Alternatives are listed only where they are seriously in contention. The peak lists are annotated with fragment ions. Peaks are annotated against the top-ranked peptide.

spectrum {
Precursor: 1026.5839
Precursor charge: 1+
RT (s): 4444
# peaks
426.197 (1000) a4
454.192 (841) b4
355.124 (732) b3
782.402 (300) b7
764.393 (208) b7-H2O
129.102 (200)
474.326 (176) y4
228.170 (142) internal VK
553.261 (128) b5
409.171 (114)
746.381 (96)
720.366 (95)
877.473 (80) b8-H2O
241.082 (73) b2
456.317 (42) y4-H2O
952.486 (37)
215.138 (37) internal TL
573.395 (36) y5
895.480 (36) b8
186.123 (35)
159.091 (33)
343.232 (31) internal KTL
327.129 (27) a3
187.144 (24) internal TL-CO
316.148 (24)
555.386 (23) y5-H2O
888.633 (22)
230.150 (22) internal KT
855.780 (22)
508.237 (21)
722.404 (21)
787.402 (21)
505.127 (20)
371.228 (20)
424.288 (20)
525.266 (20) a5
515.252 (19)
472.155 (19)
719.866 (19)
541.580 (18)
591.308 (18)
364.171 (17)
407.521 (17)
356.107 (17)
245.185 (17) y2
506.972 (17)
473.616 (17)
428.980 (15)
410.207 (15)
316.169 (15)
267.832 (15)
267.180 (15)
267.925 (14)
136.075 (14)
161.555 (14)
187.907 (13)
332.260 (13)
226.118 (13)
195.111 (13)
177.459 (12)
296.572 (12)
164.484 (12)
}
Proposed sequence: [Gln->pyro-Glu]-QENVVKTLL
Est. probability: 0.99
Alternative assignments: none close
Modified residues: cyclisation to pyroglutamate on the N-terminus | Chemical formula: C46H79N11O15 | Theoretical neutral mass: 1025.5757 Da | Share of listed intensity explained: 77% | Bond coverage: 6 of 8 | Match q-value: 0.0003 | Protein match: G1/S-specific cyclin-E1 (CCNE1, P24864) | Measured neutral mass: 1025.577 Da

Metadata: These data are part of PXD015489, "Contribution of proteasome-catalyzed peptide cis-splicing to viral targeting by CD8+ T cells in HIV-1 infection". This one is from Homo sapiens. Experimental condition: strain: C8166; material: T cell line cells; treatment: uninfected; extract: HLA class I-bound peptides (W6/32 immunoprecipitation). No enzymatic digestion preceded the measurement of these peptides. Analysis was carried out on Orbitrap Fusion Lumos.